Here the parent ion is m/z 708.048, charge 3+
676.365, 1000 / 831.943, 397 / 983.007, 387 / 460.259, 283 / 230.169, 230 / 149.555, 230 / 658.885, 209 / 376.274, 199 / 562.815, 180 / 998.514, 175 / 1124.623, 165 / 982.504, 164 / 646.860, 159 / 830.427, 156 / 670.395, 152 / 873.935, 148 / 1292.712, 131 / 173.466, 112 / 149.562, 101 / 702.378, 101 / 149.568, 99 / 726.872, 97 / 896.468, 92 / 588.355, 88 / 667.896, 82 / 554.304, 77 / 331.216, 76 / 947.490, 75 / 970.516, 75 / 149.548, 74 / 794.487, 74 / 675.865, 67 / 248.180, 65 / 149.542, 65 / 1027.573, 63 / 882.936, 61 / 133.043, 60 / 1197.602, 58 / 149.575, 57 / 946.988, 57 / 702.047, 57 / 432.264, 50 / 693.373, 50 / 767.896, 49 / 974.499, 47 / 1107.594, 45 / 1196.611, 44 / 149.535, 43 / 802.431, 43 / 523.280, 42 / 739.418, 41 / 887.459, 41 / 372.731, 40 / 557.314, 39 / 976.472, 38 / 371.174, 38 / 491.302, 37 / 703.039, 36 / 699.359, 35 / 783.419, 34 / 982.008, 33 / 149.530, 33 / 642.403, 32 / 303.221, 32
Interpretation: (tmt)-TEPLC(cam)PAPPGERPDK(tmt), probability 0.99
Modified residues: a TMT 6/10/11-plex tag on the N-terminus, carbamidomethylation on C5 and a TMT 6/10/11-plex tag on K15; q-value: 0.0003; Protein's organism: Chaetomium thermophilum; Observed mass: 2121.122 Da
Assignments:
  133.043 immonium C(cam)
  230.169 whole tag
  303.221 a1+
  331.216 b1+
  371.174 internal PLC(cam)
  372.731 y4++
  376.274 y1+
  432.264 a2+
  460.259 b2+
  491.302 y2+
  554.304 y8-NH3++
  557.314 b3+
  562.815 y8++
  588.355 y3+
  642.403 a4+
  646.860 y10++
  670.395 b4+
  702.047 p-H2O+++
  702.378 p-NH3+++
  726.872 y11++
  767.896 b12++
  783.419 y12++
  802.431 a5+
  830.427 b5+
  831.943 y13++
  873.935 b14++
  887.459 y14-H2O++
  896.468 y14++
  970.516 a7+
  998.514 b7+
  1027.573 y7+
  1107.594 y8-NH3+
  1124.623 y8+
  1292.712 y10+

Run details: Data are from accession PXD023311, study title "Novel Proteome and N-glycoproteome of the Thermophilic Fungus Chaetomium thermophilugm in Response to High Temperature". Organism of origin: Thermochaetoides thermophila. Sample conditions: strain: CGMCC 3.17990; material: mycelium; medium: CCM medium; time: 3 days growth; temperature: 30, 50 and 55 °C mixed in one TMT set; fraction: 11. Protease used: trypsin. MS instrument: Q Exactive Plus | fragmentation: HCD.